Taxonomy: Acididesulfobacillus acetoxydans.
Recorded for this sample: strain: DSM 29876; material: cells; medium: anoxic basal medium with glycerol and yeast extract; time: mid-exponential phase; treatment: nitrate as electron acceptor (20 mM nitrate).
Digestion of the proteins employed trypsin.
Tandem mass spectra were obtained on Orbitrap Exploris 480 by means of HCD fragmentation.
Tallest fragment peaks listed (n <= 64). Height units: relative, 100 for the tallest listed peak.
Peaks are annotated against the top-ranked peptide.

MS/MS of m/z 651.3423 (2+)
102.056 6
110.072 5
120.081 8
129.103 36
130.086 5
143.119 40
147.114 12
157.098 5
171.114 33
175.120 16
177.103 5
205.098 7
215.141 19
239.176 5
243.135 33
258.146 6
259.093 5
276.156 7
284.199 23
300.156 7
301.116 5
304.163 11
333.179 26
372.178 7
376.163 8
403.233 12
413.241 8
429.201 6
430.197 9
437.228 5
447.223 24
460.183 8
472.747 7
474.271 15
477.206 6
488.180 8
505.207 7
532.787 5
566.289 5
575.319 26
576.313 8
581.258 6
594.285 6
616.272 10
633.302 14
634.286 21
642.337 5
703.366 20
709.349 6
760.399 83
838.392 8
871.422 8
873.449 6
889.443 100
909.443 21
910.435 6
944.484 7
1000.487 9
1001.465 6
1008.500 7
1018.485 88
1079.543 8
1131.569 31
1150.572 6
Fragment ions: [(175.120, "y1 +R"), (304.163, "y2 +E"), (403.233, "y3 +V"), (474.271, "y4 +A"), (575.319, "y5 +T"), (760.399, "y7 +GQ"), (889.443, "y8 +E"), (1018.485, "y9 +E"), (1131.569, "y10 +L"), (566.289, "y10^2"), (171.114, "b2 +GI"), (284.199, "b3 +L"), (413.241, "b4 +E"), (1001.465, "y9-17"), (709.349, "b7-18"), (143.119, "a2"), (642.337, "p-18^2"), (215.141, "int LE-28"), (243.135, "int LE"), (259.093, "int EE"), (300.156, "int AVE"), (372.178, "int LEE"), (429.201, "int LEEG"), (102.056, "imm E")]
Interpretation: GILEEGQTAVER - 0.99
Modified residues: none | Calculated mass: 1300.6623 Da | Error: +6.0 ppm | Bond coverage: 9 of 11 | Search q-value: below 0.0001 | From protein: Oligopeptidase F (DEACI_1797, A0A8S0WN92) | Position in protein: 539-550 | Protein's organism: Acididesulfobacillus acetoxydans | Precursor neutral mass: 1300.670 Da | Stretches of unproven order: G1-I2, G6-Q7